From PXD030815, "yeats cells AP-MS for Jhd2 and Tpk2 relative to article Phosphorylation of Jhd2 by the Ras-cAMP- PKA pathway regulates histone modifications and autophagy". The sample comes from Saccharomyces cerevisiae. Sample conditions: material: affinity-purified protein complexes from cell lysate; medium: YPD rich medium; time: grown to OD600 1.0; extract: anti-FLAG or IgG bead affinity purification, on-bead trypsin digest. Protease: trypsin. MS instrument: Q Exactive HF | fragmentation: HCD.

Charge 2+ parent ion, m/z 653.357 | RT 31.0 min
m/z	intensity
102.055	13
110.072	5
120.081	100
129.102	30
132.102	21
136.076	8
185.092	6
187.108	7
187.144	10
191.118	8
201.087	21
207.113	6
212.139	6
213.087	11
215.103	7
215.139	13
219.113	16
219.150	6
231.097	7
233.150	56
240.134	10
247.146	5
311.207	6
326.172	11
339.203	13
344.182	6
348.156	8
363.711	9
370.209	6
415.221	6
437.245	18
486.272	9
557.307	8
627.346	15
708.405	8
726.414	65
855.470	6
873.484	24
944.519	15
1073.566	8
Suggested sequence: TGTKPAAVFAETL
Est. probability: 99%
Modifications: none
Formula: C59H96N14O19
Monoisotopic mass: 1304.6976 Da
Explained intensity: 83%
Backbone bonds with an ion: 6 of 12
From protein: Large ribosomal subunit protein uL4B (RPL4B, P49626)
Organism: Saccharomyces cerevisiae
Neutral mass: 1304.699 Da
Specificity: one end was not made by the enzyme
Order taken from the database: T1-A7
Peak labels:
102.055	13	immonium E
110.072	5	none
120.081	100	immonium F
129.102	30	none
132.102	21	y1
136.076	8	none
185.092	6	none
187.108	7	none
187.144	10	none
191.118	8	internal FA-CO
201.087	21	internal AE
207.113	6	none
212.139	6	none
213.087	11	internal ET-H2O
215.103	7	none
215.139	13	y2-H2O
219.113	16	internal FA
219.150	6	internal VF-CO
231.097	7	internal ET
233.150	56	y2
240.134	10	internal PAA
247.146	5	internal VF
311.207	6	none
326.172	11	none
339.203	13	internal PAAV
344.182	6	y3-H2O
348.156	8	internal FAE
363.711	9	b8^2+
370.209	6	b4-H2O
415.221	6	y4-H2O
437.245	18	b9^2+
486.272	9	internal PAAVF
557.307	8	internal PAAVFA
627.346	15	b7
708.405	8	b8-H2O
726.414	65	b8
855.470	6	b9-H2O
873.484	24	b9
944.519	15	b10
1073.566	8	b11